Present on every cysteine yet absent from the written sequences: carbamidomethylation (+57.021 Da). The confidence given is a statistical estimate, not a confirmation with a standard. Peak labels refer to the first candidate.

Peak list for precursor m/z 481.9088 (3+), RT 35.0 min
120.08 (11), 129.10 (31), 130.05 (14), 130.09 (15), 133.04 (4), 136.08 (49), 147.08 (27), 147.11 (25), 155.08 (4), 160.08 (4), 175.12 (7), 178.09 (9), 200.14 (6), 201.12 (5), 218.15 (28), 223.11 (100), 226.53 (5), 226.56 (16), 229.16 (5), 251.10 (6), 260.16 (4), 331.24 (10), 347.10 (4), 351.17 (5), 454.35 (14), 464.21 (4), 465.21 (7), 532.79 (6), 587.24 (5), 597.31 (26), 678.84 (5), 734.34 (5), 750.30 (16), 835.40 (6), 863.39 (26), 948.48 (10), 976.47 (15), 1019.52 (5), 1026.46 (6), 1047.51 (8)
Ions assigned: 223.11: a2 | 136.08: immonium Y | 129.10: y1-H2O | 218.15: y2 | 597.31: y10^2 | 147.11: y1 | 130.09: y1-NH3 | 331.24: y3 | 251.10: b2 | 532.79: y9^2 | 200.14: y2-H2O | 678.84: y11^2 | 201.12: y2-NH3
Call: SYEERGDYIIAK, probability 99%
Precursor error: +0.3 ppm
Bonds covered: 6 of 11
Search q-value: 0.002
Protein: M42 family peptidase (CBS1_04250, A0ABX5QRI4)
Organism: Fervidobacterium changbaicum
Cleavage: one end was not made by the enzyme

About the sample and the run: Species of origin: Fervidobacterium changbaicum. Bead-beating protein extraction, short SDS-PAGE migration, single band excision, cysteine alkylation, trypsin digestion; Exploris 480 data-dependent acquisition, label-free spectral counting. Experimental condition: strain: CBS-1; genome: CP026721. The protease here was trypsin. Acquisition instrument: Orbitrap Exploris 480.